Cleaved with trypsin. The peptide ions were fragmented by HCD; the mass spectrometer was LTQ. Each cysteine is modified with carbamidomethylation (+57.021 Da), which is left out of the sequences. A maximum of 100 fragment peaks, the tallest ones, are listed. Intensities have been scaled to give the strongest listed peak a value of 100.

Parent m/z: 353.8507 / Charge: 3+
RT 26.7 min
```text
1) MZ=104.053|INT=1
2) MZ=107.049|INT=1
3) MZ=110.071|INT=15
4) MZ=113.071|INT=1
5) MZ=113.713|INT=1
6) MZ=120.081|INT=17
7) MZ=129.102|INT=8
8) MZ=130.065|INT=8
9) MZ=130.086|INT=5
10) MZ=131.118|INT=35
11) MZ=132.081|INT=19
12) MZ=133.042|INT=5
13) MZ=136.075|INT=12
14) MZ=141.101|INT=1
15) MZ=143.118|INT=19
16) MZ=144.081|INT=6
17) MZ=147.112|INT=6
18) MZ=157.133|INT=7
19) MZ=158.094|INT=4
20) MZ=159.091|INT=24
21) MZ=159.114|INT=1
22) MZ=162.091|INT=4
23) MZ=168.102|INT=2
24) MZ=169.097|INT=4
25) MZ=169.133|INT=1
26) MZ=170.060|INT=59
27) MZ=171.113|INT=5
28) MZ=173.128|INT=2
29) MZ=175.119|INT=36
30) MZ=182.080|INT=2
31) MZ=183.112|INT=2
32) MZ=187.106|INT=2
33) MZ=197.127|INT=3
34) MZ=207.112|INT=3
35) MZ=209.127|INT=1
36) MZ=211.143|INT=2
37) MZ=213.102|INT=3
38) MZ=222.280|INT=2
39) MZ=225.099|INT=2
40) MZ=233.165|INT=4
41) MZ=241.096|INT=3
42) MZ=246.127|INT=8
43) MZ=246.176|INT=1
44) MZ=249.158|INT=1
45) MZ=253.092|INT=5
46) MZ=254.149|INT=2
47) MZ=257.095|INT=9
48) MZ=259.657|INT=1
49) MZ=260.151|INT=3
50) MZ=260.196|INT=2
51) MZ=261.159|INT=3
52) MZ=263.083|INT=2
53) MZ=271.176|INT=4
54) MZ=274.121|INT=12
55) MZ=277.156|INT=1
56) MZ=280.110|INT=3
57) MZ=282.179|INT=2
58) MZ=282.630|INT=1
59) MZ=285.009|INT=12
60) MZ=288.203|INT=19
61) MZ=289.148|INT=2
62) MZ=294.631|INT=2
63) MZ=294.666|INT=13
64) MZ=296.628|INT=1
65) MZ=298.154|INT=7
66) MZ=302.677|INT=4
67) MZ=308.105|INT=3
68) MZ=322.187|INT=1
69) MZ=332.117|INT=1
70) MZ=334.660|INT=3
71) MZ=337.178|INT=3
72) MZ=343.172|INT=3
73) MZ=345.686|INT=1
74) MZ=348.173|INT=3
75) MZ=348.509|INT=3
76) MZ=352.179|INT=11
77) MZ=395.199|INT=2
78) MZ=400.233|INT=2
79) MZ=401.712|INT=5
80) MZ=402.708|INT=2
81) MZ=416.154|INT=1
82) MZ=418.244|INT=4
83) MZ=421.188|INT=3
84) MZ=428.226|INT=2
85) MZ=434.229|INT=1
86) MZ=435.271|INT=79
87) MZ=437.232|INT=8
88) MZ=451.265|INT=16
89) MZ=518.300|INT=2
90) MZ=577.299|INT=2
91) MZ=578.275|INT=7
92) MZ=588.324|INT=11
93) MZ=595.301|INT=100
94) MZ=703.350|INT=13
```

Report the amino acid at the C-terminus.
The residue is arginine (R).

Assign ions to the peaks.
y1 +R at 175.12, y2 +I at 288.20, y3 +Y at 451.27, y4 +H at 588.32, y4++ at 294.67, y5 +D at 703.35, y5++ at 352.18, y6++ +V at 401.71, y7++ +A at 437.23, y1-NH3 at 158.09, y2-NH3 at 271.18, y5-H2O++ at 343.17, y7-H2O++ at 428.23, parent-NH3+++ at 348.17, internal DHY at 416.15, immonium H at 110.07, immonium Y at 136.08, immonium W at 159.09, parent-NH3+++ M+1 at 348.51

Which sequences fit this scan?
WAVDHYIR - almost certain, 99%

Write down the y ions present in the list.
y1, y2, y3, y4, y5, y6 and y7.

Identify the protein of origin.
Universal stress protein PHOS32 (PHOS32, Q8VYN9), residues 66 to 73 (not unique: other genes encoding it, 3).

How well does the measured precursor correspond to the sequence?
The calculated m/z is 353.8505, so the error is +0.5 ppm.

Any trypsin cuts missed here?
No missed cleavages.